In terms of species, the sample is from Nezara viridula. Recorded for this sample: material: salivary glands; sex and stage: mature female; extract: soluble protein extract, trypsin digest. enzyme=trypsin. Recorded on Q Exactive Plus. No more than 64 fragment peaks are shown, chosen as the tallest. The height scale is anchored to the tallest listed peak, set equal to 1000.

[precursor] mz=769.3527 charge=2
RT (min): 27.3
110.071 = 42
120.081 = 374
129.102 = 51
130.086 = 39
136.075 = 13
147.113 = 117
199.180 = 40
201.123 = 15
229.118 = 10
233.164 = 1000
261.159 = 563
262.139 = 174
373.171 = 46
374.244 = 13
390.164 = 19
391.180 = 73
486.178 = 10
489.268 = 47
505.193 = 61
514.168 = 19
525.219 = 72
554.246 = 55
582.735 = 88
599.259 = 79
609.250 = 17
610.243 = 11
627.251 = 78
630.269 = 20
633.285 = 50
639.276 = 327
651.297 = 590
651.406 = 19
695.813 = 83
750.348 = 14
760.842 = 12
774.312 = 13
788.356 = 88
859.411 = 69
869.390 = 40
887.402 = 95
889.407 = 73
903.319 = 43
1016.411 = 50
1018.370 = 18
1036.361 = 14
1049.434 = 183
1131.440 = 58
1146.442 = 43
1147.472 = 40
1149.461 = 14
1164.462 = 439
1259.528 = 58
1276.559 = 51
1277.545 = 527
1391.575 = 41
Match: FIIDC[+57.0215]THPYEDK
Match probability: 99%
Other contenders: -
PTMs: carbamidomethylation on C5
Elemental formula: C69H100N16O22S
Precursor mass error: -0.7 ppm
Backbone bonds with an ion: 11 of 11
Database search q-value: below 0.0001
Fragment annotation:
110.071 = 42 = Imm-H
120.081 = 374 = Imm-F
129.102 = 51 = y1-H2O
130.086 = 39 = y1-NH3
136.075 = 13 = Imm-Y
147.113 = 117 = y1
199.180 = 40 = unassigned
201.123 = 15 = int. ID-CO
229.118 = 10 = int. ID
233.164 = 1000 = a2
261.159 = 563 = b2
262.139 = 174 = y2
373.171 = 46 = y3-H2O
374.244 = 13 = b3
390.164 = 19 = int. PYE
391.180 = 73 = y3
486.178 = 10 = unassigned
489.268 = 47 = b4
505.193 = 61 = int. PYED
514.168 = 19 = int. DC[+57.0215]TH
525.219 = 72 = y8++
554.246 = 55 = y4
582.735 = 88 = y9++
599.259 = 79 = unassigned
609.250 = 17 = unassigned
610.243 = 11 = unassigned
627.251 = 78 = unassigned
630.269 = 20 = y10-H2O++
633.285 = 50 = y5-H2O
639.276 = 327 = y10++
651.297 = 590 = y5
651.406 = 19 = unassigned
695.813 = 83 = y11++
750.348 = 14 = b6
760.842 = 12 = prec-NH3++
774.312 = 13 = unassigned
788.356 = 88 = y6
859.411 = 69 = a7
869.390 = 40 = b7-H2O
887.402 = 95 = b7
889.407 = 73 = y7
903.319 = 43 = unassigned
1016.411 = 50 = unassigned
1018.370 = 18 = unassigned
1036.361 = 14 = unassigned
1049.434 = 183 = y8
1131.440 = 58 = unassigned
1146.442 = 43 = y9-H2O
1147.472 = 40 = unassigned
1149.461 = 14 = unassigned
1164.462 = 439 = y9
1259.528 = 58 = y10-H2O
1276.559 = 51 = b10
1277.545 = 527 = y10
1391.575 = 41 = b11